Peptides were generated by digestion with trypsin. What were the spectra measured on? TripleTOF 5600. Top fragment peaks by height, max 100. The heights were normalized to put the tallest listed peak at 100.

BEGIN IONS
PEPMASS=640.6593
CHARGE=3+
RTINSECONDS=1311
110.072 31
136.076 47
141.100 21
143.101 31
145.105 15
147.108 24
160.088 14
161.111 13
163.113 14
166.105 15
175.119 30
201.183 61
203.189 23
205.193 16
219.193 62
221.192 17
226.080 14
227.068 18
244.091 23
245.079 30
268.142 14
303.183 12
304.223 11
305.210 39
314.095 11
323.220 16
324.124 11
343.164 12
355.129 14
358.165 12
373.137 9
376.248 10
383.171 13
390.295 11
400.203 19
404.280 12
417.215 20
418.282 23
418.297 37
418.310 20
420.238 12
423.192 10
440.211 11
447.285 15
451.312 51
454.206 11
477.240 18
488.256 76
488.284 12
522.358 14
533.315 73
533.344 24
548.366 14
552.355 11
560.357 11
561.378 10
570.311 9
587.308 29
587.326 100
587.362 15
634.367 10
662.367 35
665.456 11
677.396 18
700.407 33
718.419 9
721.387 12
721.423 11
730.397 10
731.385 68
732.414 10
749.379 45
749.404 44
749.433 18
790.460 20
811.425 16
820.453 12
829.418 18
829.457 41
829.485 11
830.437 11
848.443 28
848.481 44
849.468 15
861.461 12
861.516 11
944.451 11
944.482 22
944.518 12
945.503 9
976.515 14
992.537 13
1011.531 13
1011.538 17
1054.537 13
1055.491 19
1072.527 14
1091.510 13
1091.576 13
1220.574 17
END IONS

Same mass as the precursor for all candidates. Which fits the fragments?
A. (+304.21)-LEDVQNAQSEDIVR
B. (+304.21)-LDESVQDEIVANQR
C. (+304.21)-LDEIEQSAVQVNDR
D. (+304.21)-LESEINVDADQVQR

The answer is (+304.21)-LDESVQDEIVANQR, option B. A count of matched b and y ions gives 3 for A, 16 for B, 5 for C and 4 for D.

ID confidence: 99%
Peak identities:
y1: 175.119
y2: 303.183
y3: 417.215
y4: 488.256
y5: 587.326
y6: 700.407
y7: 829.457
y8: 944.482
y9: 1072.527
b1: 418.297
b2: 533.315
b3: 662.367
b4: 749.404
b5: 848.481
b6: 976.515
b8: 1220.574
y9-H2O: 1054.537
y9-NH3: 1055.491
b4-H2O: 731.385
a1: 390.295
a3: 634.367
int VQD: 343.164
int QDE: 373.137
tag ion: 305.210